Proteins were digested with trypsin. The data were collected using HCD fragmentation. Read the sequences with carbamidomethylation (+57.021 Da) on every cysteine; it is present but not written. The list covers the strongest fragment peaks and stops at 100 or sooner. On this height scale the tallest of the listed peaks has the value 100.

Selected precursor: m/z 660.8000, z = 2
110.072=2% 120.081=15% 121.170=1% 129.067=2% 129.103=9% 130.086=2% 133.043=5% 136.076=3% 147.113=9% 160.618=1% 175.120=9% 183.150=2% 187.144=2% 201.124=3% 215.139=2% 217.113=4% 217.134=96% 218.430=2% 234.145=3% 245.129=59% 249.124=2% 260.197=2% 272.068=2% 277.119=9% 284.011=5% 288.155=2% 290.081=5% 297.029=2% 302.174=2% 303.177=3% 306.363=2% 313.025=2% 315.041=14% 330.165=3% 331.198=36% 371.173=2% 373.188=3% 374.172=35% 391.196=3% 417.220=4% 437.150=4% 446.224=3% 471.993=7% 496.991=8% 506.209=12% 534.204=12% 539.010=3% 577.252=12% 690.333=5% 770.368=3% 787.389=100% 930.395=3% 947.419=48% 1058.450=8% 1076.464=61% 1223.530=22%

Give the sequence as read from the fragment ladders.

With a charge of 2+, the precursor at m/z 660.8000 amounts to 1319.585 Da as a neutral molecule.

y fragments, read from the C-terminus, starting with one water and one proton (19.018):
y1 175.120: +156.102 = R
y2 303.177: +128.057 = Q
y3 417.220: +114.043 = N
y4 577.252: +160.032 = C(+57.02)
y5 690.333: +113.081 = L/I
y6 787.389: +97.056 = P
y7 947.419: +160.030 = C(+57.02)
y8 1076.464: +129.045 = E
y9 1223.530: +147.066 = F
MH+ - last y ion: 97.06 = P

Start at 1.007 (a proton) and follow the b series from the N-terminus:
b2 245.129: +244.122 = a gap, perhaps F + P, or L/I + M
b3 374.172: +129.043 = E
b4 534.204: +160.032 = C(+57.02)

The peptide in the match is PFECPICNQR, at 1319.575 Da by calculation. Note that the steps do not separate L from I.

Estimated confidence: high, 90%
Fragment ions:
120.081 → immonium F
133.043 → immonium C(cam)
175.120 → y1
217.134 → a2
245.129 → b2
249.124 → FE-CO internal
272.068 → EC-H2O internal
277.119 → FE internal
290.081 → EC internal
303.177 → y2
371.173 → CPI internal
374.172 → b3
417.220 → y3
437.150 → FEC internal
506.209 → a4
534.204 → b4
577.252 → y4
690.333 → y5
770.368 → y6-NH3
787.389 → y6
930.395 → y7-NH3
947.419 → y7
1058.450 → y8-H2O
1076.464 → y8
1223.530 → y9